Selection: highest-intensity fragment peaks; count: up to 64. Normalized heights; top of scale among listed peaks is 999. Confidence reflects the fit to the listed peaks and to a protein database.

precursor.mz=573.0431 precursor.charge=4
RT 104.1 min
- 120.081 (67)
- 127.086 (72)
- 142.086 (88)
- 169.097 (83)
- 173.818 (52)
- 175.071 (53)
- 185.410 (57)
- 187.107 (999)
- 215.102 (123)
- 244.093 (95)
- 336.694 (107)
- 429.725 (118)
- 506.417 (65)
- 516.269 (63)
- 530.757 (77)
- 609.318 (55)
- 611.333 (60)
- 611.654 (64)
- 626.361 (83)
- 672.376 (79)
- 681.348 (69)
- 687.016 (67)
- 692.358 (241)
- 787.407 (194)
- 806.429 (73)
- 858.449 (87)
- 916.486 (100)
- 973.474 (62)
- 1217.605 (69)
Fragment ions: 120.081 (Imm-F); 187.107 (a2); 215.102 (b2); 244.093 (internal-NE); 336.694 (y6 2+); 429.725 (y8 2+); 530.757 (y10 2+); 611.333 (y16 3+); 672.376 (y6); 692.358 (y18 3+); 787.407 (y7); 858.449 (y8); 916.486 (y16 2+); 973.474 (y9)
Top hit: DVNELLRFIESN[Deamidated]ADNGRTPK - 90%
Mods: deamidation on N12
Monoisotopic mass: 2288.1397 Da
Precursor mass error: +1.6 ppm
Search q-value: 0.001

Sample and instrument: The specimen is from Trichoplusia ni. Experimental condition: strain: High Five cells; material: purified recombinant human UBR4/KCMF1/CALM1 complex with copurified insect proteins; extract: HisTrap affinity and size-exclusion purification. The enzyme used for digestion was trypsin. Instrument and fragmentation method: Orbitrap Exploris 480, HCD.